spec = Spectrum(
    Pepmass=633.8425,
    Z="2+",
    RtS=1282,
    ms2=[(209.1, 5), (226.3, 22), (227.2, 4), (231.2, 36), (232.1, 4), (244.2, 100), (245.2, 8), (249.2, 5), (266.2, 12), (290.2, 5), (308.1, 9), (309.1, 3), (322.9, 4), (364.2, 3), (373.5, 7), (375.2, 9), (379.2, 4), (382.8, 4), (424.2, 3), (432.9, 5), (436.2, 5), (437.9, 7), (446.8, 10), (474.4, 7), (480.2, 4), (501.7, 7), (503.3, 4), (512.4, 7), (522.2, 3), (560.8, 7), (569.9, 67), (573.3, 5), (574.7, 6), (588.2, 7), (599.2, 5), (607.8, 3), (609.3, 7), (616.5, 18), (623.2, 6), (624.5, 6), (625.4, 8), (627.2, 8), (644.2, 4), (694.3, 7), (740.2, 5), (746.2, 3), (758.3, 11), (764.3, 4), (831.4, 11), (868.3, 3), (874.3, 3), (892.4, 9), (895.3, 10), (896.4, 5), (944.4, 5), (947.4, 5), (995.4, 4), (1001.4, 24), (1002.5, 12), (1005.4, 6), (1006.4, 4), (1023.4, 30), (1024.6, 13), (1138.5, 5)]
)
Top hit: KHGLHATFMPK
Confidence in the match: 99%
Alternatives: none
Mods: none | Molecular formula: C58H91N17O13S | Explained intensity: 59% | Bonds covered: 9 of 10 | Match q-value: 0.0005 | Source protein: Glutamine synthetase (glnA, P12425) | Location: 224-234 | Organism: Bacillus subtilis | Measured neutral mass: 1265.670 Da | Residues the ladder does not order: P10-K11
Explained peaks: 244.2 (y2), 569.9 (y10^2), 1023.4 (b9), 1001.4 (y9), 226.3 (y2-18), 1024.6 (b9 isotope), 266.2 (b2), 1002.5 (y9 isotope), 831.4 (y7), 446.8 (b8^2), 375.2 (y3), 892.4 (b8), 627.2 (b6-17), 694.3 (y6), 623.2 (y5), 1005.4 (b9-18), 1138.5 (y10), 573.3 (b5), 249.2 (b2-17), 944.4 (y8), 436.2 (b4), 995.4 (a9), 522.2 (y4)

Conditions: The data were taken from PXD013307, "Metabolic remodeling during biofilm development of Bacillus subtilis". Species: Bacillus subtilis subsp. subtilis NCIB 3610 = ATCC 6051 = DSM 10. Sample details: strain: NCIB 3610; material: pellicle biofilm cells; time: 32 h. The protease used was trypsin. Fragment ions were generated by HCD. MS2 resolution: low (0.5 m/z tolerance).